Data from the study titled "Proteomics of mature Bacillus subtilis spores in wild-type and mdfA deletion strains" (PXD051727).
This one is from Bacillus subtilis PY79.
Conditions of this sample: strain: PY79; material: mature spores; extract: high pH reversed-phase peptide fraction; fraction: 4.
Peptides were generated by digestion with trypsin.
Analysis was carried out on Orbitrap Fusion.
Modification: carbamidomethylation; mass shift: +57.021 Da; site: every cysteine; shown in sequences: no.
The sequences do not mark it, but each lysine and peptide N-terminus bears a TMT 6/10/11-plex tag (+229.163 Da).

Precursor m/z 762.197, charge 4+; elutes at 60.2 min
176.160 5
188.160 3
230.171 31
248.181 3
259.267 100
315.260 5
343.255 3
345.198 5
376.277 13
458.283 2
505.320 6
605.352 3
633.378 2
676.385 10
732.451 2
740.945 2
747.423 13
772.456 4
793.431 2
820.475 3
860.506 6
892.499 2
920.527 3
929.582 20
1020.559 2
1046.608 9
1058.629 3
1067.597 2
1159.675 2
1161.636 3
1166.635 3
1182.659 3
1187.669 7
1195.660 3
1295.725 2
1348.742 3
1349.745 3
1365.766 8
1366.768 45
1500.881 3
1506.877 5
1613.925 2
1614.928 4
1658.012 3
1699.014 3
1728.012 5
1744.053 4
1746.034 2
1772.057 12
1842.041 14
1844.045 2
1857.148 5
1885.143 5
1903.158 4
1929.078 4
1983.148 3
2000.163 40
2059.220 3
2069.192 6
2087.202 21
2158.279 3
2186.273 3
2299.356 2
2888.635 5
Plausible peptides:
#1 IKNDEELKNLN[+0.9840]SVLAGNEK: 99%
Calculated mass: 3044.7529 Da
Explained intensity: 49%
Bonds covered: 15 of 18
Protein's organism: Bacillus subtilis
Neutral mass: 3044.759 Da
Assigned peaks: 230.171 = cleaved tag; 315.260 = a1; 343.255 = b1; 376.277 = y1; 505.320 = y2; 676.385 = y4; 747.423 = y5; 860.506 = y6; 929.582 = b4; 1046.608 = y8; 1058.629 = b5; 1159.675 = a6; 1161.636 = y9; 1187.669 = b6; 1658.012 = b8; 1728.012 = y12-H2O; 1744.053 = a9; 1746.034 = y12; 1772.057 = b9; 1857.148 = a10; 1885.143 = b10; 1983.148 = b11-NH3; 2000.163 = b11; 2059.220 = a12; 2069.192 = b12-H2O; 2087.202 = b12; 2158.279 = a13; 2186.273 = b13; 2299.356 = b14